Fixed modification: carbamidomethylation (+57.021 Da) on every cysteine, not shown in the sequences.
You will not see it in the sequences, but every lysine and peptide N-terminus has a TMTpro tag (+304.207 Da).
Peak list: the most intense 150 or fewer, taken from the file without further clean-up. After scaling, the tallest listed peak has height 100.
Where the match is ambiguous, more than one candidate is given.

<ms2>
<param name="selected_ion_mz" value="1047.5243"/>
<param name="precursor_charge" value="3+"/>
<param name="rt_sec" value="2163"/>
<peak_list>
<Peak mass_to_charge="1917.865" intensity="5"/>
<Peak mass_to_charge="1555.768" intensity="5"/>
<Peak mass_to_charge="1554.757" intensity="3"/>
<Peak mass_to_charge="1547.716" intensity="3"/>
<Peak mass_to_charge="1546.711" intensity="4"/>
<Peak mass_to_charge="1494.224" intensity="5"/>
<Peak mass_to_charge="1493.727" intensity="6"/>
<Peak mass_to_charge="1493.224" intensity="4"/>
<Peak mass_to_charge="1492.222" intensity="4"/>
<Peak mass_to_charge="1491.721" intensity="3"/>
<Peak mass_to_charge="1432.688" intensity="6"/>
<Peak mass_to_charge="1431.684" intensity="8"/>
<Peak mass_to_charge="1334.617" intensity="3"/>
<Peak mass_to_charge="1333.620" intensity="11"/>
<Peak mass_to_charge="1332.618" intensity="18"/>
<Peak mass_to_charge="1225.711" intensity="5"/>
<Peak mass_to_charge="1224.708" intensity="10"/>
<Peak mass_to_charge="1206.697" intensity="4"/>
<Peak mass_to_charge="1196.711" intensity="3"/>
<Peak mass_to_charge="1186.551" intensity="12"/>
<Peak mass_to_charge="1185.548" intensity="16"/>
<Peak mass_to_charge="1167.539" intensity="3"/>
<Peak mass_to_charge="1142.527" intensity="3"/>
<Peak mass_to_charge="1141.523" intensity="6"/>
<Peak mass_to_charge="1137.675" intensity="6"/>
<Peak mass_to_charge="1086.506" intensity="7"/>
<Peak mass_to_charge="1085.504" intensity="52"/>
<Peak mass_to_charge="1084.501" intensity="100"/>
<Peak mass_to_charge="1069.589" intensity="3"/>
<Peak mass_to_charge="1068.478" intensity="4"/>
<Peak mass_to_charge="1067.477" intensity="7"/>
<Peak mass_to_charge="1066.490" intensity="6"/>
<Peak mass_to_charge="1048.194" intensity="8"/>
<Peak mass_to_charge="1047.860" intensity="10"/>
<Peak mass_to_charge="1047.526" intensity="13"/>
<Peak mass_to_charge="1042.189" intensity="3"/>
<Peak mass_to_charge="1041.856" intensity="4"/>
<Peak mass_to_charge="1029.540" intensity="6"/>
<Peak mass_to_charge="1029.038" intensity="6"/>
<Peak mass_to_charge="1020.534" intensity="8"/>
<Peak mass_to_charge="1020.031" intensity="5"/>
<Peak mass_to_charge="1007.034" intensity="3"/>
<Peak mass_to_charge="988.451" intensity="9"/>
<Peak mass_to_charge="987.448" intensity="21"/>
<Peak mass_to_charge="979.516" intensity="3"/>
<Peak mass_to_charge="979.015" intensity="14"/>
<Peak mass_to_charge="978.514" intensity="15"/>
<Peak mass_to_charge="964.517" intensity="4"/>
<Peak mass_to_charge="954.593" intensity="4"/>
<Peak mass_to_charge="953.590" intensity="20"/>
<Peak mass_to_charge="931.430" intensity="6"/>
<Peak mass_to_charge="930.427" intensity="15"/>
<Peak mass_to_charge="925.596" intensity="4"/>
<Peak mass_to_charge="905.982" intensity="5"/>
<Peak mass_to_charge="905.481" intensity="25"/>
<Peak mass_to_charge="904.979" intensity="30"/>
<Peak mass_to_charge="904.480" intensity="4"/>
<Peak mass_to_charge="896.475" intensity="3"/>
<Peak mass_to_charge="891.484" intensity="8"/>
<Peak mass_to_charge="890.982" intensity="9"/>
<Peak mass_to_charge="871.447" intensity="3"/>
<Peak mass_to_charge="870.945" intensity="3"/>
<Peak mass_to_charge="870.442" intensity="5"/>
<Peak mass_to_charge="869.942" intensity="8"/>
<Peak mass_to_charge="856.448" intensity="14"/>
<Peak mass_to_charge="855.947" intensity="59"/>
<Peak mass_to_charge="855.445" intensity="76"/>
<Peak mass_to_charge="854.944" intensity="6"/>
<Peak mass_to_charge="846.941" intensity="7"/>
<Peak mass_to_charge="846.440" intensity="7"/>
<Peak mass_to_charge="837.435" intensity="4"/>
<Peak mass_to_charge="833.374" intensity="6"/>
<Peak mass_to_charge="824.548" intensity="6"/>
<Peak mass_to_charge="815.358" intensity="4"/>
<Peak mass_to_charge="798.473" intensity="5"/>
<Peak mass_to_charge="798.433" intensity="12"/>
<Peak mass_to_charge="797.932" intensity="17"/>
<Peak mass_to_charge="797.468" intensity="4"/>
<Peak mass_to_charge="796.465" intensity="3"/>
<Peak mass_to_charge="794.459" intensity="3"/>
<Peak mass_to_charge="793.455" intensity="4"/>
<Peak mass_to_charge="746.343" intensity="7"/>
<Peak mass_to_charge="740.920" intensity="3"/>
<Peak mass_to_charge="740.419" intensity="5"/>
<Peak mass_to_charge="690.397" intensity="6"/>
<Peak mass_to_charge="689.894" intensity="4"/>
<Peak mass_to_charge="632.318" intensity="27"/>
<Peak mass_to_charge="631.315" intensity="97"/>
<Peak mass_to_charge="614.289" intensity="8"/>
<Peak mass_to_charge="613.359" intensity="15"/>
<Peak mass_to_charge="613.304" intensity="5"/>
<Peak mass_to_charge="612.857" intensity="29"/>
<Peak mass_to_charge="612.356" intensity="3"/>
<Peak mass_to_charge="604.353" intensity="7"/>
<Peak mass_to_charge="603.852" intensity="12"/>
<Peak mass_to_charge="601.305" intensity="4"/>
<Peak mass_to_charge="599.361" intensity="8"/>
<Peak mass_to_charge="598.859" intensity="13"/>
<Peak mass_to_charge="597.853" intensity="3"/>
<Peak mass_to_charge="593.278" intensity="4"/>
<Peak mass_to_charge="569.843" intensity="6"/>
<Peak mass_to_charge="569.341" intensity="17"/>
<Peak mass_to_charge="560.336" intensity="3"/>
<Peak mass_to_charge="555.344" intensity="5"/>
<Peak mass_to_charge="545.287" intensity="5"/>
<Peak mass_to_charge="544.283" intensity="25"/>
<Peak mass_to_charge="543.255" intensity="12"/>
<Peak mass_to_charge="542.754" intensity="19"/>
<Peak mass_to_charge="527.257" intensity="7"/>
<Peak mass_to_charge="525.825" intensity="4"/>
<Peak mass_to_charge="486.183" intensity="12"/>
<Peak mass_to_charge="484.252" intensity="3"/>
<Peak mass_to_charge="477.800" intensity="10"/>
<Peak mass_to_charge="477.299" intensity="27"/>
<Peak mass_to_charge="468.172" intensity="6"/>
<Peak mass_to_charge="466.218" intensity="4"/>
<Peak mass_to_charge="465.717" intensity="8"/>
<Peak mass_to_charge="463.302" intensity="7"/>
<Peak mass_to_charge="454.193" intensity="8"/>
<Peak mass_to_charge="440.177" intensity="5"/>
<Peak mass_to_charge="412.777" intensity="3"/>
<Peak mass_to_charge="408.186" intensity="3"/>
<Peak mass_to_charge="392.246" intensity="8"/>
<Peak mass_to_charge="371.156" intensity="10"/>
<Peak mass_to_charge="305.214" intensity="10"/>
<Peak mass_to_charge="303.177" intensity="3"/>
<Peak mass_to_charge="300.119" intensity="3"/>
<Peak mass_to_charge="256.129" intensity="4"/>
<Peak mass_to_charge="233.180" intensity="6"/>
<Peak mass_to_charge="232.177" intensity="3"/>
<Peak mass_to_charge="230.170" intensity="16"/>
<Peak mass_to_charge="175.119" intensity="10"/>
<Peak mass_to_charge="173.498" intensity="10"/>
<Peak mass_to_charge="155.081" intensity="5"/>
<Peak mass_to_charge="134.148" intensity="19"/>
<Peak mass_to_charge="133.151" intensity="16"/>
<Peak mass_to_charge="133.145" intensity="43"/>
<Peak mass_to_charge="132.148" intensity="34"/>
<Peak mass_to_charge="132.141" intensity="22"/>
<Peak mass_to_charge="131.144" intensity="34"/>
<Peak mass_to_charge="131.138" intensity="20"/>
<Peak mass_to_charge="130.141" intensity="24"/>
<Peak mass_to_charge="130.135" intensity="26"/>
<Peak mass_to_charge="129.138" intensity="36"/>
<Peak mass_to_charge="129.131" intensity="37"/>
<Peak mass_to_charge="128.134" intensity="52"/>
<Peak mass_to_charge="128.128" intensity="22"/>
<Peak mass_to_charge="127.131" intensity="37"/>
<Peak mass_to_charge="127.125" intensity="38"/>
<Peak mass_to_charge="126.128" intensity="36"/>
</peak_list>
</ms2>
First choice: SKEPSSPGTDDVFTPGPSDSPGSQR (confident)
Modified residues: only the fixed ones; Elemental formula: C121[13C]14H212N32[15N]4O49; Calculated mass: 3139.5555 Da; Share of listed intensity explained: 89%; Bonds covered: 21 of 24; Source protein: Sodium/hydrogen exchanger 1 (Slc9a1, P26431); Position in protein: 771-795; Protein's organism: Rattus norvegicus; Order taken from the database: P7-G8, P21-S23
Annotated peaks: 1084.501 y11, 631.315 y6, 855.445 b11++, 855.947 b11++ isotope, 1085.504 y11 isotope, 128.134 tag reporter, 133.145 tag reporter, 127.125 tag reporter, 127.131 tag reporter, 129.131 tag reporter, 126.128 tag reporter, 129.138 tag reporter, 132.148 tag reporter, 131.144 tag reporter, 904.979 b12++, 612.857 b6++, 632.318 y6 isotope, 477.299 b3++, 130.135 tag reporter, 544.283 y5, 905.481 b12++ isotope, 130.141 tag reporter, 132.141 tag reporter, 128.128 tag reporter, 987.448 y10, 953.590 b3, 131.138 tag reporter, 134.148 tag reporter, 542.754 y11++, 1332.618 y13, 569.341 b5++, 797.932 b10++, 133.151 tag reporter, 1185.548 y12, 930.427 y9, 978.514 b13++, 613.359 b6++ isotope, 979.015 b13++ isotope, 856.448 b11++ 2nd isotope, 1047.526 p+++, 798.433 b10++ isotope, 543.255 y11++ isotope, 603.852 b6-H2O++, 486.183 int(PGTDD), 1186.551 y12 isotope, 1333.620 y13 isotope, 1224.708 b6, 305.214 tag ion, 477.800 b3++ isotope, 1047.860 p+++ isotope, 175.119 y1, 371.156 int(PGTD), 988.451 y10 isotope, 1020.534 b14-H2O++ isotope, 465.717 y9++, 614.289 y6-NH3, 392.246 b1, 1431.684 y14, 454.193 int(PGPSD), 1048.194 p+++ 2nd isotope, 1086.506 y11 2nd isotope, 1067.477 y11-NH3, 846.941 b11-H2O++ isotope, 746.343 y7, 846.440 b11-H2O++, 527.257 y5-NH3, 604.353 b6-H2O++ isotope, 569.843 b5++ isotope, 833.374 y8, 824.548 b2, 1029.540 b14++ isotope, 1029.038 b14++, 1066.490 y11-H2O, 690.397 b8++ isotope, 1137.675 b5, 1432.688 y14 isotope, 931.430 y9 isotope, 1020.031 b14-H2O++, 545.287 y5 isotope, 155.081 int(PG), 740.419 b9++, 613.304 y6-H2O, 905.982 b12++ 2nd isotope, 1225.711 b6 isotope, 925.596 a3, 1546.711 y15, 466.218 y9++ isotope, 689.894 b8++, 954.593 b3 isotope, 1068.478 y11-NH3 isotope, 1041.856 p-NH3+++, 1206.697 b6-H2O, 525.825 b4++, 256.129 int(PGT), 815.358 y8-H2O, 593.278 y12++, 560.336 b5-H2O++, 1167.539 y12-H2O, 300.119 int(PSD), 1042.189 p-NH3+++ isotope, 1196.711 a6, 412.777 b2++, 408.186 y8-H2O++, 979.516 b13++ 2nd isotope, 740.920 b9++ isotope, 1334.617 y13 2nd isotope, 1547.716 y15 isotope, 303.177 y2

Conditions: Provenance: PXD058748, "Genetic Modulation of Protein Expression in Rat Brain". The sample analysed here came from Rattus norvegicus. Sample conditions: material: whole brain. For digestion, trypsin was used. These are HCD spectra acquired on Orbitrap Fusion.